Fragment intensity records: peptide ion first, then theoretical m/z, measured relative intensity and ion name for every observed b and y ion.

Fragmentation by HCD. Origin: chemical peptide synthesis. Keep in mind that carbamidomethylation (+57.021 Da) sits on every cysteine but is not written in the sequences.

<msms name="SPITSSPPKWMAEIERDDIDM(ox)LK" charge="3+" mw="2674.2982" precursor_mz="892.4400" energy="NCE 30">
<x>147.113 185.092 260.197 298.176 399.224 407.232 573.288 632.316 635.343 890.916 1003.490 1020.988 1021.498 1052.016 1095.532 1135.044 1139.048</x>
<I>246 683 87 436 480 251 79 53 200 93 88 458 314 999 281 180 228</I>
<ann>"y1" "b2" "y2" "b3" "b4" "y3" "b6" "y10++" "y5" "y14++" "y16++" "b18++" "y8" "y17++" "y18++" "b20++" "y19++"</ann>
</msms>

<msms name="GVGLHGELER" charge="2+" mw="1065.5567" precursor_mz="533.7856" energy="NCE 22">
<x>157.097 175.119 214.119 304.162 327.203 370.688 417.246 427.230 446.730 455.741 464.262 505.275 521.283 546.288 603.310 650.326 740.369 763.410 853.453 892.452 910.474</x>
<I>66 134 168 26 158 552 68 124 20 999 408 92 47 55 641 52 675 27 22 108 149</I>
<ann>"b2" "y1" "b3" "y2" "b4" "y6++" "y3" "y7++" "b9++" "y8++" "b5" "y9++" "b6" "y4" "y5" "b7" "y6" "b8" "y7" "b9" "y8"</ann>
</msms>

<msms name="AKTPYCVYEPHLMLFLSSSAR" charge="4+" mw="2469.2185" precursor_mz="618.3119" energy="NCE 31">
<x>175.119 200.139 246.156 254.130 301.187 310.672 333.188 361.171 384.206 410.705 420.220 421.229 507.252 620.336 631.340 673.814 679.866 721.334 730.356 767.405 795.876 825.919 852.418 875.453 880.489 925.952 1011.529 1112.508 1124.613 1358.725</x>
<I>137 131 30 46 84 20 139 20 12 20 342 32 999 230 32 109 94 59 199 94 282 46 299 36 31 140 45 37 28 14</I>
<ann>"y1" "b2" "y2" "y5++" "b3" "y6++" "y3" "b6++" "y7++" "b7++" "y4" "y11+++" "y5" "y6" "y11++" "b11++" "y12++" "b6" "b12++" "y7" "b13++" "y14++" "b14++" "y15++" "y8" "b15++" "y9" "b9" "y10" "y12"</ann>
</msms>

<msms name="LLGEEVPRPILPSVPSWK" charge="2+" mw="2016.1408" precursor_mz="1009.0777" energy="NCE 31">
<x>147.113 227.175 284.197 333.192 413.239 420.224 517.277 542.282 609.366 616.345 641.350 688.906 701.409 703.377 738.440 800.430 802.962 867.483 894.504 895.994 913.514 952.536 991.557 1026.598 1104.641 1123.651 1217.725 1376.805 1401.810 1475.873 1500.878 1604.916 1684.963 1790.980 1871.043</x>
<I>82 78 26 293 25 83 999 37 24 40 49 35 20 14 59 137 30 16 35 48 24 32 38 9 34 27 189 130 71 16 442 18 53 17 17</I>
<ann>"y1" "b2" "b3" "y2" "b4" "y3" "y4" "b5" "b11++" "y5" "b6" "y12++" "b13++" "y6" "y13++" "y7" "y14++" "y15++" "b8" "y16++" "y8" "y17++" "b9" "y9" "b10" "y10" "b11" "y12" "b13" "y13" "b14" "y14" "b16" "y16" "b17"</ann>
</msms>

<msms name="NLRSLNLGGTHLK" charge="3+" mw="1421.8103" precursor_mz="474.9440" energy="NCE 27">
<x>147.113 228.134 236.137 260.197 278.166 306.677 349.701 363.219 384.235 397.256 406.243 420.240 463.264 471.267 498.303 555.325 582.318 584.352 598.349 612.346 654.891 698.394 725.430 811.478 839.473</x>
<I>100 48 10 54 28 107 149 126 39 43 35 29 46 77 55 255 329 196 146 999 59 740 170 46 49</I>
<ann>"y1" "b2" "b4++" "y2" "y5++" "y6++" "b6++" "y7++" "b3" "y3" "b7++" "y8++" "b9++" "b4" "y4" "y5" "b11++" "b5" "y11++" "y6" "y12++" "b6" "y7" "b7" "y8"</ann>
</msms>

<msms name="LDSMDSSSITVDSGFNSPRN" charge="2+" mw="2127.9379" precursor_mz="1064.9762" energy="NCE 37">
<x>229.118 316.150 386.215 473.247 878.411 993.438 1092.507 1193.555 1306.639 1393.671</x>
<I>328 446 351 113 947 654 177 999 125 114</I>
<ann>"b2" "b3" "y3" "y4" "y8" "y9" "y10" "y11" "y12" "y13"</ann>
</msms>

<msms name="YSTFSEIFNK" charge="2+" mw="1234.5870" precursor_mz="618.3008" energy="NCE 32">
<x>147.113 251.103 261.156 408.224 442.729 521.308 650.351 737.383 884.451 985.499 1072.531</x>
<I>230 481 469 660 32 327 237 999 574 679 491</I>
<ann>"y1" "b2" "y2" "y3" "y7++" "y4" "y5" "y6" "y7" "y8" "y9"</ann>
</msms>

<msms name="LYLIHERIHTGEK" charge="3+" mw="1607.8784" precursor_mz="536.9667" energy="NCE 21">
<x>147.113 277.155 390.239 485.259 553.789 610.331 666.873 667.372 731.894 748.404</x>
<I>57 260 57 62 157 249 999 729 64 253</I>
<ann>"y1" "b2" "b3" "y8++" "y9++" "y10++" "y11++" "b11++" "b12++" "y12++"</ann>
</msms>

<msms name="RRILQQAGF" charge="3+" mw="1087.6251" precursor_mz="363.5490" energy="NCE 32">
<x>157.108 166.086 213.650 223.108 270.192 313.210 334.222 398.251 433.770 462.280 539.378 667.436 795.495</x>
<I>29 715 32 166 79 24 390 999 232 244 56 81 35</I>
<ann>"b2++" "y1" "b3++" "y2" "b4++" "b2" "b5++" "b6++" "b7++" "b8++" "b4" "b5" "b6"</ann>
</msms>

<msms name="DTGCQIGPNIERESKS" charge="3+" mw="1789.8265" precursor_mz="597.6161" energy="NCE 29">
<x>106.050 217.082 234.145 274.103 321.177 434.134 530.275 558.786 562.193 606.321 615.328 675.277 679.357 735.363 759.372 779.352 787.883 843.399 848.447 1059.543 1116.564 1229.648</x>
<I>125 269 48 17 66 51 210 999 74 68 439 47 305 83 210 57 588 30 38 48 110 25</I>
<ann>"y1" "b2" "y2" "b3" "y3" "b4" "y9++" "y10++" "b5" "y5" "y11++" "b6" "y12++" "y6" "y13++" "b14++" "y14++" "b15++" "y7" "y9" "y10" "y11"</ann>
</msms>

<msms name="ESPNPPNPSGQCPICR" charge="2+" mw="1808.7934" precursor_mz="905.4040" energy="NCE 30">
<x>175.119 335.150 525.230 537.745 545.286 594.766 643.292 691.819 705.317 736.326 797.367 890.397 977.429 977.432 1074.482 1188.525 1285.578 1382.630 1496.673</x>
<I>68 12 7 37 41 8 44 999 25 12 59 42 27 27 228 42 134 120 9</I>
<ann>"y1" "y2" "b5" "y9++" "y4" "y10++" "y11++" "y12++" "y5" "b7" "y14++" "y7" "y8" "b10" "y9" "y10" "y11" "y12" "y13"</ann>
</msms>

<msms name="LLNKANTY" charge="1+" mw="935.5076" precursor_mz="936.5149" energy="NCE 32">
<x>227.175 341.218 397.172 469.313 540.350 596.304 654.393 710.347 755.441</x>
<I>505 459 98 369 999 335 315 256 166</I>
<ann>"b2" "b3" "y3" "b4" "b5" "y5" "b6" "y6" "b7"</ann>
</msms>